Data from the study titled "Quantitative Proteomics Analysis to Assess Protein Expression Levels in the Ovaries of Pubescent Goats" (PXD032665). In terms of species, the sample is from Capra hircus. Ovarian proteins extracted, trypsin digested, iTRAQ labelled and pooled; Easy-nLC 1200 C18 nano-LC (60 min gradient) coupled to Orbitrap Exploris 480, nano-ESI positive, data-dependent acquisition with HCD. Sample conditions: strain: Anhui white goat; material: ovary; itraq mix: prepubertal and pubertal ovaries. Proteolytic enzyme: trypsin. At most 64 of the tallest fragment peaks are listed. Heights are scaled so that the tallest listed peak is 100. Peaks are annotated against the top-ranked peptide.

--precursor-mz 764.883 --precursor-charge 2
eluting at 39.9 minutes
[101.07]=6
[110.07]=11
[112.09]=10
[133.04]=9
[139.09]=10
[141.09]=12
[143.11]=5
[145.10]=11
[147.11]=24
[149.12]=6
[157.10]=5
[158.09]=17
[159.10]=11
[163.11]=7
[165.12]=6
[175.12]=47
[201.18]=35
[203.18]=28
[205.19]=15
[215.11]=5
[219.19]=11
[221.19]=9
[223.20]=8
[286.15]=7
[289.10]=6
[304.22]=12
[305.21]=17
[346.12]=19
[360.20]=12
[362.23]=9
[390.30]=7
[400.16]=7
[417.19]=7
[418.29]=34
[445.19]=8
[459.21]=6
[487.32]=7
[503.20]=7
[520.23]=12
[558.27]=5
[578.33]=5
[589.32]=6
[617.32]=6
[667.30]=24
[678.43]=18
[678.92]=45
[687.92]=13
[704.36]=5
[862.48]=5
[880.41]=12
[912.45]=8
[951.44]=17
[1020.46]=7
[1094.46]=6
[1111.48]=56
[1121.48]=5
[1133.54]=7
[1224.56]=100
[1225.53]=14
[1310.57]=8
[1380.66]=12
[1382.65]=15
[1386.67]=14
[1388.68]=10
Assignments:
* 112.09 = imm R-NH3
* 133.04 = imm C(cam)
* 158.09 = y1-NH3
* 175.12 = y1
* 215.11 = y2-NH3
* 286.15 = y3-NH3
* 289.10 = internal-C(+57.02)GA
* 346.12 = internal-C(+57.02)AN
* 360.20 = y4
* 390.30 = a1
* 418.29 = b1
* 445.19 = internal-C(+57.02)ANV
* 503.20 = y5-NH3
* 520.23 = y5
* 578.33 = b2
* 667.30 = y6
* 862.48 = b5
* 880.41 = y8
* 951.44 = y9
* 1094.46 = y10-NH3
* 1111.48 = y10
Proposed peptide: (+304.21)-IC(+57.02)ANVFC(+57.02)GAGR, 0.99
Modifications: an iTRAQ 8-plex tag on the N-terminus, carbamidomethylation on C2 and carbamidomethylation on C7
Formula: C57[13C]7H105N20[15N]O18S2
Intensity explained: 36%
Measured neutral mass: 1527.751 Da